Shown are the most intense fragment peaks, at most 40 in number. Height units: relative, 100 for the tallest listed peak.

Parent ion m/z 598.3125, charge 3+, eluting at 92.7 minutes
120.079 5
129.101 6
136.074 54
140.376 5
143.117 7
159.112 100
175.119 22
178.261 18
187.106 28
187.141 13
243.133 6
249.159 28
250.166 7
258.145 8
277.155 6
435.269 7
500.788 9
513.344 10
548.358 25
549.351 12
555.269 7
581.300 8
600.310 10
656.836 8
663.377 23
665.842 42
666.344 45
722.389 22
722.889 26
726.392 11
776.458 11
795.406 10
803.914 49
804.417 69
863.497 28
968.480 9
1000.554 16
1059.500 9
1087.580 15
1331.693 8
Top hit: SVYIDQSHSLN(deam)LFLR
Conf.: firm, 99%
Modifications: deamidation on N11; Calculated monoisotopic mass: 1791.9155 Da; Precursor error: +0.1 ppm; Bond coverage: 11 of 14; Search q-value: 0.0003; Precursor neutral mass: 1791.916 Da
Marked peaks:
120.079 5 [imm. F]
129.101 6 [none]
136.074 54 [imm. Y]
140.376 5 [none]
143.117 7 [none]
159.112 100 [a(2)]
175.119 22 [y(1)]
178.261 18 [none]
187.106 28 [b(2)]
187.141 13 [none]
243.133 6 [none]
249.159 28 [int YI-CO]
250.166 7 [none]
258.145 8 [none]
277.155 6 [int YI]
435.269 7 [y(3)]
500.788 9 [y(8)++]
513.344 10 [none]
548.358 25 [y(4)]
549.351 12 [none]
555.269 7 [none]
581.300 8 [none]
600.310 10 [none]
656.836 8 [y(11)-H2O++]
663.377 23 [y(5)]
665.842 42 [y(11)++]
666.344 45 [y(11)++ 13C]
722.389 22 [y(12)++]
722.889 26 [y(12)++ 13C]
726.392 11 [none]
776.458 11 [y(6)]
795.406 10 [y(13)-NH3++]
803.914 49 [y(13)++]
804.417 69 [y(13)++ 13C]
863.497 28 [y(7)]
968.480 9 [none]
1000.554 16 [y(8)]
1059.500 9 [none]
1087.580 15 [y(9)]
1331.693 8 [none]

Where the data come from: Sample conditions: organism: Saccharomyces cerevisiae. Protein cleavage by trypsin. The method of fragmentation was HCD.